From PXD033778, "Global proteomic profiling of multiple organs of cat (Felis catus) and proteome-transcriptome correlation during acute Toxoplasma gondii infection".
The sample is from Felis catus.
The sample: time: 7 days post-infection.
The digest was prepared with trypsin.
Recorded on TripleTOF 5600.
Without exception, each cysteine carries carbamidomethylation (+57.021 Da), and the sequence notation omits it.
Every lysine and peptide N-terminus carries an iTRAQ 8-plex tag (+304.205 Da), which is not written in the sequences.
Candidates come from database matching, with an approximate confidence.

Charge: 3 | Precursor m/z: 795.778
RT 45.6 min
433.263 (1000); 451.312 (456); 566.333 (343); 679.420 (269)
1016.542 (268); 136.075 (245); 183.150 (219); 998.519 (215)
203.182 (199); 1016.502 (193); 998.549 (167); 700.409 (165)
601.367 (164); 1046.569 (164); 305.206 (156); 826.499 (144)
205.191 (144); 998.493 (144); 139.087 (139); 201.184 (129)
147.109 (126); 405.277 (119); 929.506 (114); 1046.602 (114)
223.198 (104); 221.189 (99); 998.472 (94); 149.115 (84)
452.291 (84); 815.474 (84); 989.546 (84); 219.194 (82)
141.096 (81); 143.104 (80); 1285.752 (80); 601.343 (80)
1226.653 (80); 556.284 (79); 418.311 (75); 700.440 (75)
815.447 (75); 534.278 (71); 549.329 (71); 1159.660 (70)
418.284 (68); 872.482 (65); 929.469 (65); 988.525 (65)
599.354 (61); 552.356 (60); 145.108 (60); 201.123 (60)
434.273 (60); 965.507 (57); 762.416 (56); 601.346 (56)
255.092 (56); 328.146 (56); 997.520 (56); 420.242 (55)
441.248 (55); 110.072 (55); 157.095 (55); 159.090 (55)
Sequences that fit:
* QPAVDGGSPILGYFIDK, 99%
PTMs: only the fixed ones; Chemical formula: C96[13C]14H173N25[15N]2O31; Share of listed intensity explained: 50%; Backbone bonds with an ion: 14 of 16; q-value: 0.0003; Protein: Myomesin 1 (MYOM1, A0ABI7WGJ8); Protein positions: 541-557; Neutral mass: 2384.312 Da; Order taken from the database: P2-A3, P9-I10
Peaks accounted for: 136.08 -> immonium Y; 405.28 -> a_1; 433.26 -> b_1; 451.31 -> y_1; 549.33 -> y_2-NH3; 566.33 -> y_2; 601.37 -> b_3; 679.42 -> y_3; 700.44 -> b_4; 815.45 -> b_5; 826.50 -> y_4; 872.48 -> b_6; 929.51 -> b_7; 988.53 -> a_8; 989.55 -> y_5; 998.52 -> b_8-H2O; 1016.54 -> b_8; 1046.57 -> y_6; 1159.66 -> y_7; 1226.65 -> b_10